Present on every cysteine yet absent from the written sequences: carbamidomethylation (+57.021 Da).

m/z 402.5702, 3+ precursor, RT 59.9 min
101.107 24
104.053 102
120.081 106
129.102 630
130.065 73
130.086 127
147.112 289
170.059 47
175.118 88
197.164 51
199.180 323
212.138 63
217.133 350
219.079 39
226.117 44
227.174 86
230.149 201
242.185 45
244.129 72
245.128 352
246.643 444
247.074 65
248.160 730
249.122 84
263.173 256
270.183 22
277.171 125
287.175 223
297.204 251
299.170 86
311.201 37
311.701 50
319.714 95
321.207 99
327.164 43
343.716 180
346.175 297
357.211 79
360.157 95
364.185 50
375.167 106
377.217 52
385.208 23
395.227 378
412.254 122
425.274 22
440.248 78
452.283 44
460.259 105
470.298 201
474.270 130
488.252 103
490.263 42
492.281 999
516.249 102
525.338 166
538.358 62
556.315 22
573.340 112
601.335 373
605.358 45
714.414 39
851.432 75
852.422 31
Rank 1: LLKDMLPFTK
How sure: very strong
Next best: -
Elemental formula: C57H96N12O14S; Theoretical neutral mass: 1204.6890 Da; Error: -0.2 ppm; Explained intensity: 73%; Source protein: WD repeat-containing protein 64 (WDR64, B1ANS9); Order taken from the database: none
Ions assigned:
492.281,y4
248.160,y2
129.102,y1-H2O
246.643,y4++
395.227,y3
601.335,b5
245.128,internal PF
217.133,internal PF-CO
199.180,a2
346.175,internal PFT
147.112,y1
230.149,y2-H2O
470.298,b4
474.270,y4-H2O
130.086,y1-NH3
573.340,a5
375.167,internal KDM
120.081,immonium F
488.252,internal LKDM
104.053,immonium M
360.157,internal DML
227.174,b2
249.122,internal FT
357.211,internal LKD
851.432,y7
244.129,internal KD
247.074,internal DM
377.217,y3-H2O
605.358,y5
242.185,internal LK
452.283,b4-H2O
490.263,y8++
219.079,internal DM-CO
714.414,b6
101.107,immonium K

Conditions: This sample is of Homo sapiens origin. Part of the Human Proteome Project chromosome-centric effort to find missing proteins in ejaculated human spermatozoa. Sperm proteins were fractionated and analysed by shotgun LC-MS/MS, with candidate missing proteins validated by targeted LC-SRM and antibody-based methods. Recorded for this sample: material: ejaculated spermatozoa. enzyme=trypsin. Fragmentation method: HCD.